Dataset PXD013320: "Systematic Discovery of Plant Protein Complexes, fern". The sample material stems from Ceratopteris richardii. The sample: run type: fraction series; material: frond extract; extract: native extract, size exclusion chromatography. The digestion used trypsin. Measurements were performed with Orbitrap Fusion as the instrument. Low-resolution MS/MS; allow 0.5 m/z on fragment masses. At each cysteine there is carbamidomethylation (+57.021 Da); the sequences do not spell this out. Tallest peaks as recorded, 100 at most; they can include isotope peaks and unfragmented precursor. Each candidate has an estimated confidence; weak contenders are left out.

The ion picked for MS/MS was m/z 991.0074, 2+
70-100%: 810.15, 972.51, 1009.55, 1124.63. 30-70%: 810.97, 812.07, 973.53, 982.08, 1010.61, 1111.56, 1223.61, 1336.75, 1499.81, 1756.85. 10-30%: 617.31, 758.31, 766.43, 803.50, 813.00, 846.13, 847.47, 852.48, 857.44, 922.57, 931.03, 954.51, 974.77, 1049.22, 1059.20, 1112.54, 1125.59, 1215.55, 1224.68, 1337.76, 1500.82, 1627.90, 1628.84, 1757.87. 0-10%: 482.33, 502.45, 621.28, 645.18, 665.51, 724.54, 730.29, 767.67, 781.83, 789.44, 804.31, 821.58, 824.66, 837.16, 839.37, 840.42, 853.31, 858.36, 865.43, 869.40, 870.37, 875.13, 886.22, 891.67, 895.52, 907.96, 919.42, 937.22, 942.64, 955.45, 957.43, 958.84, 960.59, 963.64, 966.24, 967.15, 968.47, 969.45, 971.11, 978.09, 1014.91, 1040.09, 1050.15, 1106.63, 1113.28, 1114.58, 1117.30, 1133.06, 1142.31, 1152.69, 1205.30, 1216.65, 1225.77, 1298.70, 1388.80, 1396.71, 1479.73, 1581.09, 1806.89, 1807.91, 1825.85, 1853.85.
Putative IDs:
- HSEQYLVDSGVTYTLIR 0.99
Molecular formula: C88H137N23O29
Error: +2.5 ppm
Share of listed intensity explained: 56%
Cleavages seen: 13 of 16
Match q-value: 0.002
Taxon: Ceratopteris richardii
Measured neutral mass: 1980.000 Da
Order not shown by the fragments: H1-S2, T14-I16
Identified fragments: 482.33 = b(4), 502.45 = y(4), 617.31 = a(5), 645.18 = b(5), 665.51 = y(5), 730.29 = a(6), 758.31 = b(6), 766.43 = y(6), 839.37 = b(7)-H2O, 847.47 = y(7)-H2O or b(15)^2, 857.44 = b(7), 858.36 = b(7) M+1, 865.43 = y(7), 922.57 = y(8), 954.51 = b(8)-H2O, 972.51 = b(8), 973.53 = b(8) M+1, 982.08 = prec-H2O^2, 1009.55 = y(9), 1010.61 = y(9) M+1, 1106.63 = y(10)-H2O, 1124.63 = y(10), 1125.59 = y(10) M+1, 1215.55 = b(11), 1216.65 = b(11) M+1, 1223.61 = y(11), 1224.68 = y(11) M+1, 1298.70 = b(12)-H2O, 1336.75 = y(12), 1337.76 = y(12) M+1, 1479.73 = b(13), 1499.81 = y(13), 1500.82 = y(13) M+1, 1627.90 = y(14), 1756.85 = y(15), 1757.87 = y(15) M+1, 1806.89 = b(16), 1807.91 = b(16) M+1, 1825.85 = y(16)-H2O